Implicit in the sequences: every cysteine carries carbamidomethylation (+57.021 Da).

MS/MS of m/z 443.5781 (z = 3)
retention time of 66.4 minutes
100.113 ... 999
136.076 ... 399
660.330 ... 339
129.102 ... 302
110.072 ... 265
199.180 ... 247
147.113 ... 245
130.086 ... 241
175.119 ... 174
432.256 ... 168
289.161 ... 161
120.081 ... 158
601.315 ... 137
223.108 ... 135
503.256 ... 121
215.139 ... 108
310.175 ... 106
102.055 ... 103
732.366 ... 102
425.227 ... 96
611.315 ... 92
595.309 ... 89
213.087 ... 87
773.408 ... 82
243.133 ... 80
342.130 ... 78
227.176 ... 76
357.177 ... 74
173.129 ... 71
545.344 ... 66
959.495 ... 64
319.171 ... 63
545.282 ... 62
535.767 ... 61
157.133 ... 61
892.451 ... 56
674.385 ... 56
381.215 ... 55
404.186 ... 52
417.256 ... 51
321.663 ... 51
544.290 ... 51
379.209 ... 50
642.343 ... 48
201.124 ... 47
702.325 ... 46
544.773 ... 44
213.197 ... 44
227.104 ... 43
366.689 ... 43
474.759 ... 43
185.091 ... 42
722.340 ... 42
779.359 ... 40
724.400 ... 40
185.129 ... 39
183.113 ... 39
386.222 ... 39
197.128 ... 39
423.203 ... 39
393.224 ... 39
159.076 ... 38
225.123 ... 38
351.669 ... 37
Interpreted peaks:
* 147.11 = y1
* 310.18 = y2
* 381.22 = y3
* 595.31 = y5
* 732.37 = y6
* 366.69 = y6++
* 959.50 = y8
* 227.18 = b2
* 425.23 = b7++
* 474.76 = b8++
* 129.10 = y1-H2O
* 130.09 = y1-NH3
* 199.18 = a2
* 110.07 = immonium H
* 136.08 = immonium Y
Rank 1: IIE[Methyl]NLHDVAYK 75%

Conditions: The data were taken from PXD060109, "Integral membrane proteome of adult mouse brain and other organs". organism=Mus musculus. The peptides result from digestion with trypsin.